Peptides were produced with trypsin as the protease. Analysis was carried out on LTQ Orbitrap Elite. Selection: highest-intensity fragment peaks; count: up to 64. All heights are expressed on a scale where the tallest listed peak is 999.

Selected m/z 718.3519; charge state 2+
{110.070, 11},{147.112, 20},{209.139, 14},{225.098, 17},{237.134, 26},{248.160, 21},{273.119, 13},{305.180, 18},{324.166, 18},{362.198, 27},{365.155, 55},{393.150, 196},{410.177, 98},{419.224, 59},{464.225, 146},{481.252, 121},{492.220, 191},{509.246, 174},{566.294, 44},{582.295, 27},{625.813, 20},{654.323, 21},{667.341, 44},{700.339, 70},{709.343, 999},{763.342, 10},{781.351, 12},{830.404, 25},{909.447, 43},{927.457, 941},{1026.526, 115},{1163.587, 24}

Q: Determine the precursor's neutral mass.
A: Evaluating 2 × (m/z − 1.00728) gives 1434.689 Da.

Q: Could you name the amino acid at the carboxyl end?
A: Lysine, K.

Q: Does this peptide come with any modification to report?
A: No reportable modification.

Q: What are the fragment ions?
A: 147.112 (y1), 248.160 (y2), 305.180 (y3), 362.198 (y4), 419.224 (y5), 566.294 (y6), 667.341 (y7), 830.404 (y8), 927.457 (y9), 1026.526 (y10), 1163.587 (y11), 582.295 (y11^2+), 625.813 (y12^2+), 654.323 (y13^2+), 273.119 (b3), 410.177 (b4), 509.246 (b5), 909.447 (y9-H2O), 393.150 (b4-NH3), 492.220 (b5-NH3), 481.252 (a5), 709.343 (precursor-H2O^2+), 209.139 (int HV-CO), 225.098 (int SH), 237.134 (int HV), 324.166 (int SHV), 110.070 (imm H)

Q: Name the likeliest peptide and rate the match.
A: QGSHVPYTFGGGTK
Probability correct: 99%